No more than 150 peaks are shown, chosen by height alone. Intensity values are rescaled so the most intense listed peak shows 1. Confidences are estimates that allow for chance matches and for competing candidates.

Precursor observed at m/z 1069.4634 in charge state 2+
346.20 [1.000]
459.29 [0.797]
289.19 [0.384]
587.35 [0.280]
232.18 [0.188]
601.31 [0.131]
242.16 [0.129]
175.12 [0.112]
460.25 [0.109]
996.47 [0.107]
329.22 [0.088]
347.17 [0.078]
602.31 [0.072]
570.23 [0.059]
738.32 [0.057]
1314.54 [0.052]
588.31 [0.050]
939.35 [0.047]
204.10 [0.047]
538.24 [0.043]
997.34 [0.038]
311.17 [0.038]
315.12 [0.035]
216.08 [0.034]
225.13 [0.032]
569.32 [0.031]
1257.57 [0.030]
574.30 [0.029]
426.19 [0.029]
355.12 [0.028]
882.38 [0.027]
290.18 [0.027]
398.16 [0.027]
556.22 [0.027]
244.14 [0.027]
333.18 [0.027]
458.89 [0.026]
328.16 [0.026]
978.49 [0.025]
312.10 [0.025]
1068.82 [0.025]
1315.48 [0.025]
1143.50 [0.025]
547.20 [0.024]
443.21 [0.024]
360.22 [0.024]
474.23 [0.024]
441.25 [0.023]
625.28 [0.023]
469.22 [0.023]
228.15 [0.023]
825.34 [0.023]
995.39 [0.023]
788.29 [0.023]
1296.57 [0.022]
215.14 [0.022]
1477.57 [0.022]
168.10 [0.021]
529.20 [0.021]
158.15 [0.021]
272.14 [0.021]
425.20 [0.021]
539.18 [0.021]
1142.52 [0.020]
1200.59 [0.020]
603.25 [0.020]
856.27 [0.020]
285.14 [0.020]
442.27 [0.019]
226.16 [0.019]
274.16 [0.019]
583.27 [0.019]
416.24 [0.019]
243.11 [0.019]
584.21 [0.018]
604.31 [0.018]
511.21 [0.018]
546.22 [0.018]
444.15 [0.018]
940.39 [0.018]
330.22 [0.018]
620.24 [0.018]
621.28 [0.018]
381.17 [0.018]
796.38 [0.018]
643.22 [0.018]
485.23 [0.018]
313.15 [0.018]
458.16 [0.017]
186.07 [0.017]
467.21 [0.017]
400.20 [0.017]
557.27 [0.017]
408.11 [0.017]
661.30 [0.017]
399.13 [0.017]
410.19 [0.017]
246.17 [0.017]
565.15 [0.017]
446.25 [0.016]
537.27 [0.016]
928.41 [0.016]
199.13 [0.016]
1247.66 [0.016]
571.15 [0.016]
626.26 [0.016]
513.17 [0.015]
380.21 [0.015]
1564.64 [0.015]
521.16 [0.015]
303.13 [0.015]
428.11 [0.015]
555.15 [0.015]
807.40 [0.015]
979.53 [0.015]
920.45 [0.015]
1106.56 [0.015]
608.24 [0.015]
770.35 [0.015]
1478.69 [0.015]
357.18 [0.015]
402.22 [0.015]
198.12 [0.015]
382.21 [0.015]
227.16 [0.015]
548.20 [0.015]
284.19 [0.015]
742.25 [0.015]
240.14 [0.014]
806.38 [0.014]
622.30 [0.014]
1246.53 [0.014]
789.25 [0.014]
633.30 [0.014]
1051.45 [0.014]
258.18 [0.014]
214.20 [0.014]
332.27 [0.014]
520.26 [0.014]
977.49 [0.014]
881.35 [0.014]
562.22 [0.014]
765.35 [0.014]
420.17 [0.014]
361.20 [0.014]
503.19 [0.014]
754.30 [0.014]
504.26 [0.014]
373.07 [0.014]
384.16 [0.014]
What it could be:
1. LQSSSASYGGGFGGGSC[Trioxidation]QLGGGR, probability 0.90
Bond coverage: 18 of 22
Protein match: Keratin, type I cytoskeletal 13 (KRT13, P13646)
Protein positions: 5-27
Measured neutral mass: 2136.912 Da
Order taken from the database: L1-Q2, S4-A6
Peaks accounted for:
158.15: y1-NH3
175.12: y1
215.14: y2-NH3
225.13: b2-NH3
232.18: y2
242.16: b2
272.14: y3-NH3
289.19: y3
311.17: b3-H2O
328.16: y4-H2O
329.22: b3
346.20: y4
398.16: b4-H2O
441.25: y5-H2O
459.29: y5
460.25: y5 M+1
556.22: b6-H2O
569.32: y6-H2O
570.23: y6-NH3
571.15: y6-NH3 M+1
574.30: b6
587.35: y6
588.31: y6 M+1
738.32: y7
825.34: y8
882.38: y9
939.35: y10
940.39: y10 M+1
995.39: b11
996.47: y11
997.34: y11 M+1
1143.50: y12
1257.57: y14
1314.54: y15
1315.48: y15 M+1
1477.57: y16
1478.69: y16 M+1

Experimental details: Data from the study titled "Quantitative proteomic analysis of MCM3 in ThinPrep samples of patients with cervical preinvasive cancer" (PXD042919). This one is from Homo sapiens. The sample: material: cervical cytology cells (ThinPrep liquid-based sample); method: Orbitrap Fusion Lumos, DDA. enzyme=trypsin. Expect fragment mass errors of up to 0.5 m/z.